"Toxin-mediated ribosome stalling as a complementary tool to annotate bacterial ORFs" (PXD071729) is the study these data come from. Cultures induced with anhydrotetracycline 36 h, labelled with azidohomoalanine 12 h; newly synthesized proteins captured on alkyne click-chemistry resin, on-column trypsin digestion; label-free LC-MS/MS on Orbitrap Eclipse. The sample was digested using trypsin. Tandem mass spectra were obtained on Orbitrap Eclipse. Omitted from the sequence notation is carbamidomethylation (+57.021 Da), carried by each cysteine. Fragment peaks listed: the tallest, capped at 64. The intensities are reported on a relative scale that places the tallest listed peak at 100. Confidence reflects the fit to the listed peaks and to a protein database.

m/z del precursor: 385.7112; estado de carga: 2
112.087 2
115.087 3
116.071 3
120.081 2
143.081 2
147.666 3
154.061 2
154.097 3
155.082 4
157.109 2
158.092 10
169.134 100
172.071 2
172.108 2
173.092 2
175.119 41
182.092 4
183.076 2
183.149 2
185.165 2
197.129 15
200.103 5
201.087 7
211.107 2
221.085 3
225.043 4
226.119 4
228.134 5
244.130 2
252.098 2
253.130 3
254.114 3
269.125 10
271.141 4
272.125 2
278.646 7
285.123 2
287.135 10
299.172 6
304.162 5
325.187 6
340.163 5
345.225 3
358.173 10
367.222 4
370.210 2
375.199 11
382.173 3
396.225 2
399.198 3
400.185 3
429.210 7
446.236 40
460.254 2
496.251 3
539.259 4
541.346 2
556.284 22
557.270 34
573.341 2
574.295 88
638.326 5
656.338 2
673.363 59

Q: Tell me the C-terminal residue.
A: Arginine, i.e. R.

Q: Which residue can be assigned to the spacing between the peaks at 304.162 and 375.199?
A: Delta = 71.037; match: alanine (A) (residue mass 71.037).

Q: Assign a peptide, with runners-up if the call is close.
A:
- PVQAAER [99%]

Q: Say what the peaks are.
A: {"169.134": "a2", "574.295": "y5", "673.363": "y6", "175.119": "y1", "446.236": "y4", "557.270": "y5-NH3", "556.284": "y5-H2O", "197.129": "b2", "375.199": "y3", "358.173": "y3-NH3", "158.092": "y1-NH3", "287.135": "y2-NH3", "201.087": "int AE", "429.210": "y4-NH3", "278.646": "y5-H2O++", "325.187": "b3", "299.172": "int VQA", "200.103": "int QA", "228.134": "int VQ", "304.162": "y2", "271.141": "int QAA", "115.087": "int AA-CO", "400.185": "int QAAE", "254.114": "int AAE-H2O", "172.108": "int QA-CO", "173.092": "int AE-CO", "272.125": "int AAE", "143.081": "int AA", "112.087": "imm R-NH3", "370.210": "int VQAA", "656.338": "y6-NH3", "396.225": "b4", "183.076": "int AE-H2O", "157.109": "y1-H2O"}

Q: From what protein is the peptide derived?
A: Antitoxin VapB47 (vapB47, P9WF23), residues 47 to 53.